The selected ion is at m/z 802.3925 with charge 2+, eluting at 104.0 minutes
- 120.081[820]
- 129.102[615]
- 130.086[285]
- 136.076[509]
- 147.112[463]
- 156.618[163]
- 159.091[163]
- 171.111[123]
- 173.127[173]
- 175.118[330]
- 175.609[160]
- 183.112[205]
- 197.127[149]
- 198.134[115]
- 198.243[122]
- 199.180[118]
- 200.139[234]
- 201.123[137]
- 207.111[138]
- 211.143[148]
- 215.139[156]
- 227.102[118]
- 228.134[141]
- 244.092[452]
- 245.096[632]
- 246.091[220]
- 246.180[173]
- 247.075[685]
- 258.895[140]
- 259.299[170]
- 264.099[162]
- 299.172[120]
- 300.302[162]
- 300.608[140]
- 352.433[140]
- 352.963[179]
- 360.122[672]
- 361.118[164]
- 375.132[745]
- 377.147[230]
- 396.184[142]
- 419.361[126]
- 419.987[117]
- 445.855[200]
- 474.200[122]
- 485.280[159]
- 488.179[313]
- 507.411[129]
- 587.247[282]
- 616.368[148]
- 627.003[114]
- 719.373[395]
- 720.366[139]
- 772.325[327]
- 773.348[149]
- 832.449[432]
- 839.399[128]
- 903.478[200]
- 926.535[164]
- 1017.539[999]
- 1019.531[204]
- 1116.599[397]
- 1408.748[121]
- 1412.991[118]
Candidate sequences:
1. [+42.0106]-AMDQVNALCEQLVK, confident, 99%
Chemical formula: C67H114N18O23S2
Theoretical neutral mass: 1602.7746 Da
Matched intensity: 44%
Backbone bonds with an ion: 9 of 13
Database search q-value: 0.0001
Neutral mass: 1602.770 Da
Residues whose order the peaks leave open: A1-M2, N6-A7, E10-L12
Fragment annotation: 1017.54 = y9, 375.13 = internal MDQ, 360.12 = b3, 245.10 = b2, 129.10 = y1-H2O, 147.11 = y1, 832.45 = y7, 1116.60 = y10, 719.37 = y6, 772.33 = b7, 488.18 = b4, 130.09 = y1-NH3, 587.25 = b5, 246.18 = y2, 361.12 = internal CEQ, 616.37 = y5, 474.20 = internal MDQV, 299.17 = internal NAL

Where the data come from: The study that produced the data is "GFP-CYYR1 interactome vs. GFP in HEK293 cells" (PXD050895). Material from Homo sapiens was analysed. The sample: strain: HEK293; material: cell lysate; extract: GFP-Trap affinity pull-down. The protease used was trypsin. Instrument used: Q Exactive HF-X. Fragmentation used: HCD.